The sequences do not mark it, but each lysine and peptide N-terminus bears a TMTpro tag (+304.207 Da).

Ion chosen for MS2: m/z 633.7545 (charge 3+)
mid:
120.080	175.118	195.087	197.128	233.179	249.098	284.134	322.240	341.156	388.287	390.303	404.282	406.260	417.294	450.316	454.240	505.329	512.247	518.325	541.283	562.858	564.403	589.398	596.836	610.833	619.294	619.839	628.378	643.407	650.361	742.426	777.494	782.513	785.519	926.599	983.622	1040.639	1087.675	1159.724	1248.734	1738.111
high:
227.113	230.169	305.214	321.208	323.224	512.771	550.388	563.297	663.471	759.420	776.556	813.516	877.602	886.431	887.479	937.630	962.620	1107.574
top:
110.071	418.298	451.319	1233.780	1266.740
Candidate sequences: {"TVKPSLTLK": "probable, 90%"}
PTMs: only the fixed ones; Chemical formula: C69[13C]21H158N14[15N]6O22; Calculated monoisotopic mass: 1898.2386 Da; Bond coverage: 5 of 8; Protein's organism: Mus musculus; Residues the ladder does not order: P4-T7
What each peak is: 451.319 -> y1 +K | 564.403 -> y2 +L | 962.620 -> y6 | 406.260 -> b1 +T | 505.329 -> b2 +V | 937.630 -> b3 +K | 305.214 -> intact tag

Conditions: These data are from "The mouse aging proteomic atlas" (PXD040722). The sample comes from Mus musculus. Proteomic atlas of aging across eight mouse tissues (aorta, brain, heart, kidney, liver, lung, gastrocnemius muscle, abdominal skin) from male mice aged 6, 15, 24 and 30 months, with 4 biological replicates per age. Whole-tissue lysates and, for five tissues, a low-soluble protein-enriched fraction were analysed with TMT16plex labelling, so each multiplexed run combines all ages. Conditions of this sample: strain: C57BL/6J; genotype: wild type; mixed in run: ages 6, 15, 24 and 30 months. Digestion protease: trypsin. MS/MS acquired on Orbitrap Fusion Lumos.